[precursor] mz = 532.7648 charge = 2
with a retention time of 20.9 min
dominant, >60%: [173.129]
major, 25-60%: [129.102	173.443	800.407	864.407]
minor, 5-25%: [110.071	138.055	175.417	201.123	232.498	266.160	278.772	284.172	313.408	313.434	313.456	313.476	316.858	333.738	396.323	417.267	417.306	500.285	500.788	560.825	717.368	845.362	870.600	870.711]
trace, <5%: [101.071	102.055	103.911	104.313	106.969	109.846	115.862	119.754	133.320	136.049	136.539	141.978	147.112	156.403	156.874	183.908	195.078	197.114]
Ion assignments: 147.112 y1 +K; 284.172 y2 +H; 717.368 y6; 864.407 y7 +M(ox); 201.123 b2 +TV; 129.102 y1-H2O; 266.160 y2-H2O; 800.407 y7-CH4SO; 173.129 a2; 110.071 H immonium
Proposed peptides:
1. TVM(ox)NTFAHK (99%)
Mods: oxidation on M3; Molecular formula: C46H73N13O14S; Calculated mass: 1063.5121 Da; Error: +2.8 ppm; Share of listed intensity explained: 49%; Organism: Homo sapiens; Order not shown by the fragments: T1-V2, N4-A7

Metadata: Organism: Homo sapiens. The experiment did not involve protease digestion of the sample. Data were collected on Orbitrap Fusion.